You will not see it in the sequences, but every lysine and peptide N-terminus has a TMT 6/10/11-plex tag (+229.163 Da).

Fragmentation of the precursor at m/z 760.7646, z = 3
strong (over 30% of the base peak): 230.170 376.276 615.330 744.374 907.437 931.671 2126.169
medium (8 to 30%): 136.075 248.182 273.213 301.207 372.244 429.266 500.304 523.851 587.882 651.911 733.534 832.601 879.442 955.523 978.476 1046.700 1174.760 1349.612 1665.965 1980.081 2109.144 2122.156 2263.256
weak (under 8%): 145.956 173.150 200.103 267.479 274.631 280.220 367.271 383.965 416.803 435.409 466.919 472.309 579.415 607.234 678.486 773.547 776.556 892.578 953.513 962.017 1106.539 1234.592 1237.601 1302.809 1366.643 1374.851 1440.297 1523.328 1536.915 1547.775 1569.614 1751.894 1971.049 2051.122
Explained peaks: 136.075 is imm Y; 200.103 is AQ internal; 230.170 is tag ion; 273.213 is a1; 301.207 is b1; 367.271 is y2²⁺; 372.244 is b2; 376.276 is y1; 416.803 is y3²⁺; 429.266 is b3; 472.309 is a4; 500.304 is b4; 523.851 is y5²⁺; 587.882 is y6²⁺; 615.330 is b5; 651.911 is y7²⁺; 733.534 is y2; 744.374 is b6; 832.601 is y3; 879.442 is a7; 907.437 is b7; 931.671 is y4; 978.476 is b8; 1046.700 is y5; 1106.539 is b9; 1174.760 is y6; 1234.592 is b10; 1302.809 is y7; 1349.612 is b11; 1536.915 is y9; 1665.965 is y10; 1980.081 is y14
Interpretation: AAGADEYAQQDVVKK (very high, 99%)
PTMs: only the fixed ones
Formula: C92[13C]12H169N22[15N]3O31
Calculated monoisotopic mass: 2279.2730 Da
Error: -0.4 ppm
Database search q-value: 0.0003
Neutral mass: 2279.272 Da
Order taken from the database: none

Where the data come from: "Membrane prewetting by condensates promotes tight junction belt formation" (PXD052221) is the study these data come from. The sample is from Canis lupus familiaris. Conditions of this sample: strain: MDCK-II. Protease used: trypsin. The experiment used Orbitrap Fusion Lumos as its mass spectrometer.